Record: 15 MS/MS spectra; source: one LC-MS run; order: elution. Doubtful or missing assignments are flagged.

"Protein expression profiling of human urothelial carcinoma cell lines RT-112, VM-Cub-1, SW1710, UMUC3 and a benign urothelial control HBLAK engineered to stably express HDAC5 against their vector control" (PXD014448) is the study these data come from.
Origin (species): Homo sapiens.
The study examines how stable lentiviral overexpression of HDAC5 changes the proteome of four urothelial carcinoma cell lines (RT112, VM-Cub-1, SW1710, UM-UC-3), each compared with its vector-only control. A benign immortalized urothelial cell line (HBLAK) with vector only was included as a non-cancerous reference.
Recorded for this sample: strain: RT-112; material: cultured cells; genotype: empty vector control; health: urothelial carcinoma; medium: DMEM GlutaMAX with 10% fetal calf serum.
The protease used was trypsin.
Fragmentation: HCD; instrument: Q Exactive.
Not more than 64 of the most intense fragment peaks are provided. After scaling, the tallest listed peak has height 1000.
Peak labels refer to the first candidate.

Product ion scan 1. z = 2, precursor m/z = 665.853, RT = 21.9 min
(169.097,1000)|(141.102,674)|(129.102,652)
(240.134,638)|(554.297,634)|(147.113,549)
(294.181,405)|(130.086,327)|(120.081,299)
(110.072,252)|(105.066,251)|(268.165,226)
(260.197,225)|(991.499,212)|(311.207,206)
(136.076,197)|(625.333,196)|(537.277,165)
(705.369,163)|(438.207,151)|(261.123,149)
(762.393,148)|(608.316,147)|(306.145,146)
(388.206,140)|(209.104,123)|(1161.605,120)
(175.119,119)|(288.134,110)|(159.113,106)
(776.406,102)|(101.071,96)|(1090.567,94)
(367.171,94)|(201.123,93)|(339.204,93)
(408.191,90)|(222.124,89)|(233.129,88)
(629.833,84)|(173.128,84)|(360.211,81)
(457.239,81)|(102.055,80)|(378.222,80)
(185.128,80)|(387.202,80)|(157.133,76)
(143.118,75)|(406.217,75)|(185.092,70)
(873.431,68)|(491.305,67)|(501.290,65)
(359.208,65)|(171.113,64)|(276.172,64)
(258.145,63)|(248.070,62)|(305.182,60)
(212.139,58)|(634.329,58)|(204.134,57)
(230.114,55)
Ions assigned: 147.11 -> y1, 294.18 -> y2, 537.28 -> y10++, 201.12 -> b2, 258.15 -> b3, 705.37 -> b8, 129.10 -> y1-H2O, 130.09 -> y1-NH3, 276.17 -> y2-H2O, 240.13 -> b3-H2O, 173.13 -> a2, 101.07 -> Q immonium, 110.07 -> H immonium, 120.08 -> F immonium
Suggested sequence: TVGAPAAHFQGFK, probability 0.35; else PAASDEELTRLK isolated at M+1, probability 0.05; else another sequence or form, probability 0.60
Different peptides fit this precursor.

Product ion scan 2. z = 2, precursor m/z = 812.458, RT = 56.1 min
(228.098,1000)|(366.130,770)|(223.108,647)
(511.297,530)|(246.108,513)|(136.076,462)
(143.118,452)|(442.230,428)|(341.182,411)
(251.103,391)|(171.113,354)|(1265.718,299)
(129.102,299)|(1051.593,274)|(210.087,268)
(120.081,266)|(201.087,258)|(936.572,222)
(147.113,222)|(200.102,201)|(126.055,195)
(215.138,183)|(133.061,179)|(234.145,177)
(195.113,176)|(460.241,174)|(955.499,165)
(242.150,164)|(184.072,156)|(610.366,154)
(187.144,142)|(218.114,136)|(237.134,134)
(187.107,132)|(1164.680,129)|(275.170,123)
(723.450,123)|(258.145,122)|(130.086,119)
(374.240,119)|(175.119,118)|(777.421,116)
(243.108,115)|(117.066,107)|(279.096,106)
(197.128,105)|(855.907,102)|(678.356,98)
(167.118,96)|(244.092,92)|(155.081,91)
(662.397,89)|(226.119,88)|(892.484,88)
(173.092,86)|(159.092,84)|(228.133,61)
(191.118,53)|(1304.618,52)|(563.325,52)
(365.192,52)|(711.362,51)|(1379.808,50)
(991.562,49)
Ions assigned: 147.11 -> y1, 275.17 -> y2, 374.24 -> y3, 511.30 -> y4, 610.37 -> y5, 723.45 -> y6, 936.57 -> y9, 1051.59 -> y10, 1164.68 -> y11, 1265.72 -> y12, 246.11 -> b2, 460.24 -> b4, 129.10 -> y1-H2O, 130.09 -> y1-NH3, 258.15 -> y2-NH3, 228.10 -> b2-H2O, 341.18 -> b3-H2O, 442.23 -> b4-H2O, 117.07 -> a1, 218.11 -> a2, 365.19 -> int HVQ
Suggested sequence: (cam)-STITLDGGVLVHVQK, probability 0.70; else another sequence or form, probability 0.30

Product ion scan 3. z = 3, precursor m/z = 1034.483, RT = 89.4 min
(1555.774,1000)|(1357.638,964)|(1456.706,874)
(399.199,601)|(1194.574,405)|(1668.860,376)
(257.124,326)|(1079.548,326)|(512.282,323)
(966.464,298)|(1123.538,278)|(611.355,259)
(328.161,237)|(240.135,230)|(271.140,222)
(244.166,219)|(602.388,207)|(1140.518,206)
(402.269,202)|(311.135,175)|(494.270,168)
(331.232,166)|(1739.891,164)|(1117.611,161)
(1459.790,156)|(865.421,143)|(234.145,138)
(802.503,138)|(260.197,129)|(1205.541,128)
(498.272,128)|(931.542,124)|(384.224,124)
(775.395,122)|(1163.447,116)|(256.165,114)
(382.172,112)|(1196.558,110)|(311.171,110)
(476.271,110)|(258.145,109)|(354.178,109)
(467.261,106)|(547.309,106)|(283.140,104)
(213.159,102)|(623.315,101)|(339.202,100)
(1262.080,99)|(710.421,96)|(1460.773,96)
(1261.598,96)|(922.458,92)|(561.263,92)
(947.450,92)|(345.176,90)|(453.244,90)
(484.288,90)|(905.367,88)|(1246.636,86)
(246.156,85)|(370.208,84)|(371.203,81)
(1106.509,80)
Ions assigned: -
Suggested sequence: no reliable match

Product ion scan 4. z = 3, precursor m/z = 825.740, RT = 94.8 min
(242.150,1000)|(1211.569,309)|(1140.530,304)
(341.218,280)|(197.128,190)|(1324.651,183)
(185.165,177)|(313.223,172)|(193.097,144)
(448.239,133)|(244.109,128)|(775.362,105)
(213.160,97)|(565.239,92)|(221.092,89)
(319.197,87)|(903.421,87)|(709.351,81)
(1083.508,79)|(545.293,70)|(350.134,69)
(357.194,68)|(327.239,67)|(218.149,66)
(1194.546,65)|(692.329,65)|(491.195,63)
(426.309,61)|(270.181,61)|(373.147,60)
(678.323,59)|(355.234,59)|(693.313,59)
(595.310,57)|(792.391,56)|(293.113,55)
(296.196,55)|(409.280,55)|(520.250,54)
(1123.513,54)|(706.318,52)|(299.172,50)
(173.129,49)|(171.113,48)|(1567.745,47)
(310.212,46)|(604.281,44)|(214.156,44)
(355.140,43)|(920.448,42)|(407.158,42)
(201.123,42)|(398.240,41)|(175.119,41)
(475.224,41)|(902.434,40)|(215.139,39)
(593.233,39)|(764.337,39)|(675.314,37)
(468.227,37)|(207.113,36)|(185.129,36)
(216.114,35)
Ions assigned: -
Suggested sequence: none found

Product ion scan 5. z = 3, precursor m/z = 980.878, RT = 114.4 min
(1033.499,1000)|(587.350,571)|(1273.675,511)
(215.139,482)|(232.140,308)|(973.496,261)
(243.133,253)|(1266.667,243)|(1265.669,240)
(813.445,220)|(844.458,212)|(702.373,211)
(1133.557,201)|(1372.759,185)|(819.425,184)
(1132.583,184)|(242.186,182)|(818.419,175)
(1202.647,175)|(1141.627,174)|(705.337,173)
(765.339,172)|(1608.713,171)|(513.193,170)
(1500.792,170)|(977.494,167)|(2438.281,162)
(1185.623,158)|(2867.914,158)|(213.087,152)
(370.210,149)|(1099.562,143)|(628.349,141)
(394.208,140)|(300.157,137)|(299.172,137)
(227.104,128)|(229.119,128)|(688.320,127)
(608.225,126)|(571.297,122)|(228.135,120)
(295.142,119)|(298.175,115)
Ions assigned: 844.46 -> y7, 973.50 -> y8, 1202.65 -> y10, 1273.68 -> y11, 1372.76 -> y12, 1500.79 -> y13, 242.19 -> b2, 1185.62 -> y10-NH3
Suggested sequence: LKTVEELLETGLIQVATKEEELNAIR isolated at M+1, probability 0.80; else LKTVEELLETGLIQ(deam)VATKEEELNAIR, probability 0.10
The 1 Da shift has two readings: isotope or deamidation.

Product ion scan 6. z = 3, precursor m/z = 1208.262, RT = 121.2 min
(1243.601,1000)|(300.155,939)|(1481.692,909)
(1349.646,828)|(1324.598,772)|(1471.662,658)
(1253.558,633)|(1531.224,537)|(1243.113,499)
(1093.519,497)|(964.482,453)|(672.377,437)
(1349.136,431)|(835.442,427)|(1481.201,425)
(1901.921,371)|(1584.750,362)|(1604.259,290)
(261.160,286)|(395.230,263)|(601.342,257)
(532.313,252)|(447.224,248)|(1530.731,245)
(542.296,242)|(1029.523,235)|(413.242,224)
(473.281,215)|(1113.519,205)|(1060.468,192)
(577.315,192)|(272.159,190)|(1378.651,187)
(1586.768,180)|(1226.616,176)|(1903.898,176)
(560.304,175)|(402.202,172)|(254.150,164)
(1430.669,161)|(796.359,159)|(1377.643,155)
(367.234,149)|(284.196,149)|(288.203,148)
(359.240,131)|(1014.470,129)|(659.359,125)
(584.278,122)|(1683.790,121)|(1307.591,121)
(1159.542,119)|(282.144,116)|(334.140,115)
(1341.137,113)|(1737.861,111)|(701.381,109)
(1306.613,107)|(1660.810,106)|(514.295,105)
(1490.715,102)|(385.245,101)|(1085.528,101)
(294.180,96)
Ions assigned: 288.20 -> y2, 359.24 -> y3, 473.28 -> y4, 601.34 -> y5, 672.38 -> y6, 835.44 -> y7, 964.48 -> y8, 1093.52 -> y9, 1253.56 -> y10, 1324.60 -> y11, 1471.66 -> y12, 1584.75 -> y13, 1901.92 -> y16, 1243.11 -> y22++, 1349.14 -> y24++, 1430.67 -> y25++, 1481.20 -> y26++, 1530.73 -> y27++, 1604.26 -> y28++, 1660.81 -> y29++, 300.16 -> b3, 413.24 -> b4, 560.30 -> b5, 282.14 -> b3-H2O, 395.23 -> b4-H2O, 542.30 -> b5-H2O, 1586.77 -> b15-NH3, 272.16 -> a3, 385.25 -> a4, 532.31 -> a5, 261.16 -> int LF, 284.20 -> int GIL, 334.14 -> int DAF, 1349.65 -> y24++ iso1, 1481.69 -> y26++ iso1, 1531.22 -> y27++ iso1
Suggested sequence: EGILFVTYPDGRPTGDAFVLFAC(cam)EEYAQNALR isolated at M+3, probability 0.99

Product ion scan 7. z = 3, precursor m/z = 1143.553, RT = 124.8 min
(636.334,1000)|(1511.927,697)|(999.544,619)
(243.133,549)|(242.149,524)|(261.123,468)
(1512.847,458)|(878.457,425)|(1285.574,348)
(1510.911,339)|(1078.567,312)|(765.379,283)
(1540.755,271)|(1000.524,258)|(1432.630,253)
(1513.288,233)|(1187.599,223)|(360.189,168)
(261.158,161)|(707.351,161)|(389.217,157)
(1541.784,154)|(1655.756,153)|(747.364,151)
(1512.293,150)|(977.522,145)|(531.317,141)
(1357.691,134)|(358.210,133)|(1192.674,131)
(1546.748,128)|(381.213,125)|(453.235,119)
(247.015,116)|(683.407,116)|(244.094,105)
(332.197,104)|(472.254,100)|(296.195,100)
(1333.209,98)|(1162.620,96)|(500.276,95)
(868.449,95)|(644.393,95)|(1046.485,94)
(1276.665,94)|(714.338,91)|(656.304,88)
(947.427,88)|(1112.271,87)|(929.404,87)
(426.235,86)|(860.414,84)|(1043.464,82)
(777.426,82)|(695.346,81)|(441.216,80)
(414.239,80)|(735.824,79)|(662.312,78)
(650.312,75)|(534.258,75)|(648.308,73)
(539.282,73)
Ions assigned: 381.21 -> y3, 539.28 -> y5, 636.33 -> y6, 765.38 -> y7, 878.46 -> y8, 977.52 -> y9, 1078.57 -> y10, 929.40 -> b8, 1285.57 -> b11, 1432.63 -> b12, 747.36 -> y7-H2O, 1655.76 -> b14-H2O, 389.22 -> int FLQ
Suggested sequence: EDTFHGLENLEFLQADNN(deam)FITVIEPSAFSK isolated at M+2, probability 0.40; else EDTFHGLENLEFLQADN(deam)NFITVIEPSAFSK isolated at M+2, probability 0.35; else EDTFHGLENLEFLQADNNFITVIEPSAFSK isolated at M+3, probability 0.10; else another sequence or form, probability 0.15
The 1 Da shift has two readings: isotope or deamidation.

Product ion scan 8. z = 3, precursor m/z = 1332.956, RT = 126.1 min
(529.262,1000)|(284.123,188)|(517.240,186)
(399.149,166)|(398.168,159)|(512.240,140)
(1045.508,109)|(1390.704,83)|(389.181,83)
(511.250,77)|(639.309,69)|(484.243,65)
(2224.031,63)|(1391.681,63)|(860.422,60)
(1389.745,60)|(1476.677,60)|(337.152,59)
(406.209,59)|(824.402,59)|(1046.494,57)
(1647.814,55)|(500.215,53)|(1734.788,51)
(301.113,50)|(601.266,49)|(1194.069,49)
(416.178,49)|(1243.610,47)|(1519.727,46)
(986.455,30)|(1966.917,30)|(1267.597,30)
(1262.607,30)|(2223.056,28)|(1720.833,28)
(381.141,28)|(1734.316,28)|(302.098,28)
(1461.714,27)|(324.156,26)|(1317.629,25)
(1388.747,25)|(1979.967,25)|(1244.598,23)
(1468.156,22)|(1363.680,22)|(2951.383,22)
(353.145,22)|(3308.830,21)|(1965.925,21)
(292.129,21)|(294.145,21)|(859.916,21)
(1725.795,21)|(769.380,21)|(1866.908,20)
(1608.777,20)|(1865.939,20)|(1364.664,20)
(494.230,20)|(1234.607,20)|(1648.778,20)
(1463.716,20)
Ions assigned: 529.26 -> y5, 1045.51 -> y9, 484.24 -> b4, 769.38 -> b6, 1243.61 -> b10, 1519.73 -> b12, 1648.78 -> b13, 860.42 -> b14++, 1866.91 -> b15, 1979.97 -> b16, 2224.03 -> b18, 1194.07 -> b19++, 1267.60 -> b20++, 1476.68 -> b24++, 1734.79 -> b28++, 511.25 -> y5-H2O, 512.24 -> y5-NH3, 639.31 -> y6-H2O, 1046.49 -> b17-NH3++, 1468.16 -> b24-NH3++, 1725.80 -> b28-H2O++, 284.12 -> int PGE, 292.13 -> int QY, 301.11 -> int GEN, 389.18 -> int PQY, 398.17 -> int PGEN, 517.24 -> int PQYQ
Suggested sequence: KEPEERPTFEYLQ(deam)AFLEDYFTSTEPQYQPGENL, probability 0.50; else KEPEERPTFEYLQAFLEDYFTSTEPQYQPGENL isolated at M+1, probability 0.10; else another sequence or form, probability 0.40
The 1 Da shift has two readings: isotope or deamidation.

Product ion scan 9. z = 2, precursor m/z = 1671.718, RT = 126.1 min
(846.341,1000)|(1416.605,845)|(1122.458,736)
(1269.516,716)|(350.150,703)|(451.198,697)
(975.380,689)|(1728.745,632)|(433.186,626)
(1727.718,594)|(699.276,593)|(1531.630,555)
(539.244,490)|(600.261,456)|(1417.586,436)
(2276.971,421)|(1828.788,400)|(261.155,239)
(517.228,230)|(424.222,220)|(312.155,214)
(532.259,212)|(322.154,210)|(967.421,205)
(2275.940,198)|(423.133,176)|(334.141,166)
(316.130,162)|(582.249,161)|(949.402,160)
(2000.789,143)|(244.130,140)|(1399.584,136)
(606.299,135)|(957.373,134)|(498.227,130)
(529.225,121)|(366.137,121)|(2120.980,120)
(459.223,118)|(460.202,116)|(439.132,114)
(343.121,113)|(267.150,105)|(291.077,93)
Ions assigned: 261.16 -> y2, 424.22 -> y3, 539.24 -> y4, 699.28 -> y5, 846.34 -> y6, 975.38 -> y7, 1122.46 -> y8, 1269.52 -> y9, 1416.61 -> y10, 1531.63 -> y11, 1727.72 -> y13, 1828.79 -> y14, 2275.94 -> y19, 350.15 -> b2, 451.20 -> b3, 967.42 -> b9, 244.13 -> y2-NH3, 957.37 -> y7-H2O, 1399.58 -> y10-NH3, 433.19 -> b3-H2O, 532.26 -> b4-H2O, 949.40 -> b9-H2O, 322.15 -> a2, 312.16 -> int PVD, 423.13 -> int FC(cam)D, 459.22 -> int PVDF
Suggested sequence: YWTVGSDSAVTSSGDTPVDFFFEFC(cam)DYNK isolated at M+1, probability 0.99

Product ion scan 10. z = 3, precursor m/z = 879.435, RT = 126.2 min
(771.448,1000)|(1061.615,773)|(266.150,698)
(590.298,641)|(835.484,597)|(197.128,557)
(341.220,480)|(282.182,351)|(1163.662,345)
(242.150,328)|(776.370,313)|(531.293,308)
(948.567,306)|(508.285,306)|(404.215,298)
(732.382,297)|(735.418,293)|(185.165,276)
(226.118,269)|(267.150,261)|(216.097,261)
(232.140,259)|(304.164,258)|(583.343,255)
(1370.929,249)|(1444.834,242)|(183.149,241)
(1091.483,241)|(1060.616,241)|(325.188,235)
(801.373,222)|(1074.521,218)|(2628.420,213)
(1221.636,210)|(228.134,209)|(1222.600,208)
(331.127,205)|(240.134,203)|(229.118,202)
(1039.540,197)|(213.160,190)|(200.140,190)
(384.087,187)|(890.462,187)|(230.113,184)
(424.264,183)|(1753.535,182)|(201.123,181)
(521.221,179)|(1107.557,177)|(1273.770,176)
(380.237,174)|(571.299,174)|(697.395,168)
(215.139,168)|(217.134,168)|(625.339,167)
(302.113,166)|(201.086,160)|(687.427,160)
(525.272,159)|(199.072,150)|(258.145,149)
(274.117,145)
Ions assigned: 404.22 -> y3, 590.30 -> y4, 776.37 -> y5, 1107.56 -> y8, 1222.60 -> y9, 213.16 -> b2, 583.34 -> b5, 697.40 -> b6, 258.15 -> y2-NH3, 1074.52 -> y17-H2O++, 185.17 -> a2
Suggested sequence: LVEQINISQDWSDFALWWEQK isolated at M+1, probability 0.90

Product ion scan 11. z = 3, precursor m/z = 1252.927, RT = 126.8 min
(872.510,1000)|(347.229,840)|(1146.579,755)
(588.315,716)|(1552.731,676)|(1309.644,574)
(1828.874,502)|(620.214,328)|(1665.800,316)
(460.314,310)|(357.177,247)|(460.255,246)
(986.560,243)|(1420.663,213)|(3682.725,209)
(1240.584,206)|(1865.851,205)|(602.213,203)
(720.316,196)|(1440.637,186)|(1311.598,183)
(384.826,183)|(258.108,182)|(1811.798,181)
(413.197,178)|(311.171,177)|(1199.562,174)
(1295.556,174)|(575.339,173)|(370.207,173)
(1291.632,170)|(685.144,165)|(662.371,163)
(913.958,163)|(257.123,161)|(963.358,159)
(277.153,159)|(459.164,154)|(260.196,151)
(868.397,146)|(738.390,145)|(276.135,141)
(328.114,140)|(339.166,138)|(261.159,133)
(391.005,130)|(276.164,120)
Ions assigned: 260.20 -> y2, 347.23 -> y3, 460.31 -> y4, 575.34 -> y5, 662.37 -> y6, 872.51 -> y8, 986.56 -> y9, 1146.58 -> y10, 1309.64 -> y11, 1552.73 -> y13, 1665.80 -> y14, 1828.87 -> y15, 1420.66 -> y24++, 460.26 -> b4, 588.32 -> b5, 1291.63 -> y11-H2O, 257.12 -> int QQ, 258.11 -> int EGA, 261.16 -> int FL, 277.15 -> int YL, 328.11 -> int PDD, 357.18 -> int IDQ, 370.21 -> int LQQ
Suggested sequence: AFLQQPDDYESYLEGAVYIDQYC(cam)NPLSDISLK isolated at M+2, probability 0.90

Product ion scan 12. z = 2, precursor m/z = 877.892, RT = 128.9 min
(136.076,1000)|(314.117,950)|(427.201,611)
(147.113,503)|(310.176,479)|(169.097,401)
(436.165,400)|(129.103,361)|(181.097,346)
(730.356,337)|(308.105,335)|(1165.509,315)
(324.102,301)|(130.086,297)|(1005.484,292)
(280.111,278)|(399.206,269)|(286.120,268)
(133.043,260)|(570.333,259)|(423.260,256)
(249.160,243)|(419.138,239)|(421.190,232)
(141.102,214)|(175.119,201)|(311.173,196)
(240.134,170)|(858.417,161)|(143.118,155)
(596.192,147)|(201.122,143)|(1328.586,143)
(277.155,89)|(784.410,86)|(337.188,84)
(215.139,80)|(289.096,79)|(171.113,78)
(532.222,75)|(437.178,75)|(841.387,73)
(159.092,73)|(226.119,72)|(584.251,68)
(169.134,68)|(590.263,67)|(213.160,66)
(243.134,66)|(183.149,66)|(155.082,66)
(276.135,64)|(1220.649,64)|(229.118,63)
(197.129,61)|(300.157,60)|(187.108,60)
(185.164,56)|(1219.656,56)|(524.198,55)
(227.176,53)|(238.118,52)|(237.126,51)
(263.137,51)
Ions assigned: 147.11 -> y1, 310.18 -> y2, 423.26 -> y3, 570.33 -> y4, 730.36 -> y5, 858.42 -> y6, 1005.48 -> y7, 1165.51 -> y8, 1328.59 -> y9, 314.12 -> b3, 427.20 -> b4, 590.26 -> b5, 129.10 -> y1-H2O, 130.09 -> y1-NH3, 841.39 -> y6-NH3, 286.12 -> a3, 399.21 -> a4, 143.12 -> int AV-CO, 171.11 -> int AV, 185.16 -> int VL-CO, 213.16 -> int VL, 249.16 -> int LY-CO, 276.14 -> int FQ, 277.16 -> int LY, 280.11 -> int C(cam)F-CO, 289.10 -> int QC(cam), 308.11 -> int C(cam)F, 324.10 -> int YC(cam), 421.19 -> int C(cam)FL, 436.17 -> int C(cam)FQ, 584.25 -> int LYC(cam)F, 596.19 -> int C(cam)FQC(cam), 133.04 -> C(cam) immonium, 136.08 -> Y immonium
Suggested sequence: C(pyrocam)AVLYC(cam)FQC(cam)FLYK, probability 0.70; else another sequence or form, probability 0.30

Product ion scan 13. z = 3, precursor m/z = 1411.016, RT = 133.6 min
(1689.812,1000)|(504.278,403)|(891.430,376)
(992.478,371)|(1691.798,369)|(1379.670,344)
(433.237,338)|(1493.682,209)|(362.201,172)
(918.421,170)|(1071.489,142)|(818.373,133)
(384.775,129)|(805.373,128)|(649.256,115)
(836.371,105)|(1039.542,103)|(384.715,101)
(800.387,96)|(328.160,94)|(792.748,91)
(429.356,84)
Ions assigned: 362.20 -> y3, 433.24 -> y4, 504.28 -> y5, 891.43 -> y8, 992.48 -> y9, 1493.68 -> y14, 1689.81 -> y16, 836.37 -> b8, 818.37 -> b8-H2O, 918.42 -> b9-NH3
Suggested sequence: ESAYNTGIVVDFSENLFFASFSLPVDGTEVTC(cam)QVAASQK isolated at M+3, probability 0.55; else another sequence or form, probability 0.45

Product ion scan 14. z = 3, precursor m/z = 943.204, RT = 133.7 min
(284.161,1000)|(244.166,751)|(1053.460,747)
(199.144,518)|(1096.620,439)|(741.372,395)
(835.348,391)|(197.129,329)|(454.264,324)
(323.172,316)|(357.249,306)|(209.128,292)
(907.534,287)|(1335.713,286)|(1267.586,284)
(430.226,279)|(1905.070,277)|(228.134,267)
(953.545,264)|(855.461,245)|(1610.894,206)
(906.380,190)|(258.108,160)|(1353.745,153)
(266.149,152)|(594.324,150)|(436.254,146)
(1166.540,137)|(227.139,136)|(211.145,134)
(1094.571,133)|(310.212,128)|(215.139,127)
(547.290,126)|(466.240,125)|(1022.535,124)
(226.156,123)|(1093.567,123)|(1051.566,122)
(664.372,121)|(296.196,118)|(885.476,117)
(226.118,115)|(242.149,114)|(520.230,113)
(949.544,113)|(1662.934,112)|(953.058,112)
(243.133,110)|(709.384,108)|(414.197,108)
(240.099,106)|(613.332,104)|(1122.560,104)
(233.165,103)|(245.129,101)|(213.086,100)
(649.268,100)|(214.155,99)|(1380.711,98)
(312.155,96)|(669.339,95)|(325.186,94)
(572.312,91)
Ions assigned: 244.17 -> y2, 357.25 -> y3, 907.53 -> y8, 1905.07 -> y17, 953.06 -> y17++, 227.14 -> b2, 284.16 -> b3, 454.26 -> b5, 226.16 -> y2-H2O, 209.13 -> b2-H2O, 266.15 -> b3-H2O, 436.25 -> b5-H2O, 664.37 -> b7-H2O, 199.14 -> a2, 228.13 -> int GLG, 296.20 -> int PVV, 310.21 -> int LPV, 414.20 -> int GVEQ, 572.31 -> int PVVFE
Suggested sequence: (ac)-ALGLGVEQLPVVFEDVVLHQATILPK, probability 0.35; else another sequence or form, probability 0.65

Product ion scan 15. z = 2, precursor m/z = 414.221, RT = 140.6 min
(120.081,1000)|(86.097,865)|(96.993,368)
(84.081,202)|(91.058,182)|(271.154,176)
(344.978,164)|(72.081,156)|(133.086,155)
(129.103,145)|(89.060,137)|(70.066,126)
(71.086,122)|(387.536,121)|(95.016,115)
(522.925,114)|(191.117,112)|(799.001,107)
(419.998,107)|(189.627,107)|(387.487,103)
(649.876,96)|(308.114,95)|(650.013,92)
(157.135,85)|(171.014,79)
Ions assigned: -
Suggested sequence: no reliable match